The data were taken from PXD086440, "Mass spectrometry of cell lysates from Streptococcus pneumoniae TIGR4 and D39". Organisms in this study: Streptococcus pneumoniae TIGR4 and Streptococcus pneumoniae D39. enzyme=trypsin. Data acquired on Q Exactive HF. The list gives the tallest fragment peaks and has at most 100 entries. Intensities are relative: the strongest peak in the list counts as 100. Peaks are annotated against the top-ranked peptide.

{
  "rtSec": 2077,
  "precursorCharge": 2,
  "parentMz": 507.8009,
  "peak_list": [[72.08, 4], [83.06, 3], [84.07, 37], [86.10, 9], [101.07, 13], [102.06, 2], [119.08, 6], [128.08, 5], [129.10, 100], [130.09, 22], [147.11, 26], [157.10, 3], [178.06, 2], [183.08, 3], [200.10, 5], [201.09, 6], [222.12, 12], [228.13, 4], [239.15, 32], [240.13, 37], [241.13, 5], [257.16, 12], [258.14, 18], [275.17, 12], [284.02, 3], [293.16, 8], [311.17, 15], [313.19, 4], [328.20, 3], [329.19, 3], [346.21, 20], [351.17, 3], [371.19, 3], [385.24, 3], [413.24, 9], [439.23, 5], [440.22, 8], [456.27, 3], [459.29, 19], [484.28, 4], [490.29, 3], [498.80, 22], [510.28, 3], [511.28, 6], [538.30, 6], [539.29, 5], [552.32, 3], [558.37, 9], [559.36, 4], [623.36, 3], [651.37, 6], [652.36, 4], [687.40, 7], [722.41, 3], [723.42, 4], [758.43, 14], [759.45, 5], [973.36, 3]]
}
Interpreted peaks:
72.08: imm(V)
86.10: imm(L/I)
101.07: a1
102.06: imm(E)
129.10: y1-H2O
147.11: y1
200.10: int. AQ
201.09: int. AE
239.15: b2-H2O
240.13: b2-NH3
257.16: b2
258.14: y2-NH3
275.17: y2
311.17: b3-NH3
313.19: int. LAQ
328.20: b3
329.19: y3-NH3
346.21: y3
413.24: int. AEVL
439.23: b4-H2O
440.22: b4-NH3
459.29: y4
498.80: precursor-H2O^2
538.30: b5-H2O
539.29: b5-NH3
558.37: y5
651.37: b6-H2O
652.36: b6-NH3
687.40: y6
722.41: b7-H2O
758.43: y7
Match: QKAEVLAQK
Posterior probability: 99%
Modified residues: none; Elemental formula: C44H79N13O14; Calculated mass: 1013.5869 Da; Precursor mass error: +0.3 ppm; Backbone bonds with an ion: 7 of 8; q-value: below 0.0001; Protein match: ATP synthase subunit b (atpF, Q04HT5); Protein's organism: Streptococcus pneumoniae; Observed mass: 1013.587 Da; Residues whose order the peaks leave open: Q1-K2